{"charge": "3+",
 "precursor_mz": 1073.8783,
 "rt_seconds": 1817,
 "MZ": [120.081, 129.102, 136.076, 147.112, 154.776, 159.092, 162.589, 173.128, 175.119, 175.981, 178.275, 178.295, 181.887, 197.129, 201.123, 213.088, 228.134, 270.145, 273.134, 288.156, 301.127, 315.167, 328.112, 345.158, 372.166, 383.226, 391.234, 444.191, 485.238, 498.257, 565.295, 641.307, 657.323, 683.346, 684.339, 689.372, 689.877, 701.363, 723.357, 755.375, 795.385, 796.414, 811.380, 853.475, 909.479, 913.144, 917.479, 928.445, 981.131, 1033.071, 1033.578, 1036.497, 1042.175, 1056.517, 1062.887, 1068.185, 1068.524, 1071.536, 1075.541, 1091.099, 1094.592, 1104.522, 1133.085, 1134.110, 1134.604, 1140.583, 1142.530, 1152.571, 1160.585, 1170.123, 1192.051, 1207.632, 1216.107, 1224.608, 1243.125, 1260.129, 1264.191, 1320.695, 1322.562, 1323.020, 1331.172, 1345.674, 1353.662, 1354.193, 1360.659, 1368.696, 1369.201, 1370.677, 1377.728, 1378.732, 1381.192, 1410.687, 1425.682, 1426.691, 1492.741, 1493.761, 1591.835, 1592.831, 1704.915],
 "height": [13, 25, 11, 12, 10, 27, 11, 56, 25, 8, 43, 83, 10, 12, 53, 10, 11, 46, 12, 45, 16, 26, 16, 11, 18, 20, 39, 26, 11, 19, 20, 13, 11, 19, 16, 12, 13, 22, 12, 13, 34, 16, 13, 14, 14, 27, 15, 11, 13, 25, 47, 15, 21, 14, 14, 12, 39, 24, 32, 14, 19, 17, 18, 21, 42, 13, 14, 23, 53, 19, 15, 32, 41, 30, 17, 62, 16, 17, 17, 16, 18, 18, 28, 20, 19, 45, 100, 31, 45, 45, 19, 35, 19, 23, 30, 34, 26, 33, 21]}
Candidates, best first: {"SLSLNWAQGDNSLEIVDGLNGKITESSPFK": "99%"}
Formula: C141H223N37O49; Calculated monoisotopic mass: 3218.6095 Da; Error: +1.1 ppm; Bond coverage: 16 of 29; Organism: Mus musculus; Order taken from the database: S1-L2, L4-W6, G9-L13, N20-I23, T24-E25, P28-F29
Fragment assignments: 1260.129 [y24++]; 173.128 [a2]; 1160.585 [y22++]; 201.123 [b2]; 270.145 [b3-H2O]; 288.156 [b3]; 1378.732 [y13 13C]; 1377.728 [y13]; 1216.107 [y23-NH3++]; 1068.524 [precursor-NH3+++ 13C]; 391.234 [y3]; 795.385 [y7]; 1592.831 [y15 13C]; 1207.632 [y11]; 1492.741 [y14]; 1224.608 [y23++]; 159.092 [imm. W]; 315.167 [int(SLN)]; 1591.835 [y15]; 129.102 [y1-H2O]; 701.363 [b6]; 1704.915 [y16]; 565.295 [y5]; 383.226 [b4-H2O]; 498.257 [b5-NH3]; 683.346 [b6-H2O]; 372.166 [int(NWA)]; 1320.695 [y12]; 684.339 [b6-NH3]; 796.414 [y15++]; 917.479 [y17++]; 120.081 [imm. F]; 755.375 [b7-NH3]; 689.877 [y13++ 13C]; 689.372 [y13++]; 147.112 [y1]; 1068.185 [precursor-NH3+++]

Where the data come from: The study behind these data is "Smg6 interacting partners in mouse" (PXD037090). Sampled organism(s): Mus musculus. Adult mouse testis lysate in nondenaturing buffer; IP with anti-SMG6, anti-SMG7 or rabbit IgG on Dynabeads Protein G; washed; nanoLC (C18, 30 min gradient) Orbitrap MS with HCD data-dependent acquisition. Conditions of this sample: material: chromatoid body from testis; genotype: control (Smg6 floxed, Ngn3-Cre negative); extract: DDX4 immunoprecipitation (chromatoid body isolation). Digestion of the proteins employed trypsin. MS2 spectra: HCD, acquired on LTQ Orbitrap Elite.